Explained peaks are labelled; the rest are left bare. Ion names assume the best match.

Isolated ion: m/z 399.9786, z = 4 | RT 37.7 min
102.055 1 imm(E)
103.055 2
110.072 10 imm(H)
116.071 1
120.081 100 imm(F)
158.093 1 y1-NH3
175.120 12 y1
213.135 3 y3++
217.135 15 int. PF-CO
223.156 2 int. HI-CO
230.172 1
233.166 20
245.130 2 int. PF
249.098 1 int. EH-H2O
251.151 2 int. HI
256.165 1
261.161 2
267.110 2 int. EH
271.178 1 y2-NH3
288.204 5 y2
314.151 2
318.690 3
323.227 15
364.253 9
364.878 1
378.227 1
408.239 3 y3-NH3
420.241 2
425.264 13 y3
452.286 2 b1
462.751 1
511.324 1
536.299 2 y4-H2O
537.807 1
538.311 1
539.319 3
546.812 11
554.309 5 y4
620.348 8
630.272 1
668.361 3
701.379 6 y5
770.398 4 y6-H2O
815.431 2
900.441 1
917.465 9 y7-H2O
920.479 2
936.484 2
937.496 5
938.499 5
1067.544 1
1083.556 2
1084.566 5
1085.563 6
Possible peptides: {"(+304.21)-FLPFSFEHIR": 0.99}
Monoisotopic mass: 1595.8785 Da | Precursor mass error: +4.3 ppm | Share of listed intensity explained: 62% | Cleavages seen: 6 of 9 | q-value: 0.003 | Source protein: V-type proton ATPase 116 kDa subunit a 1 (Atp6v0a1, Q9Z1G4) | Position in protein: 824-833 | Taxon: Mus musculus | Neutral mass: 1595.885 Da | Order not shown by the fragments: L2-S5

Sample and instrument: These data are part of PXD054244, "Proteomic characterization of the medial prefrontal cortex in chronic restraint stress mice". Source organism: Mus musculus. Sample conditions: material: medial prefrontal cortex. Digested with trypsin. Acquisition instrument: Orbitrap Fusion Lumos.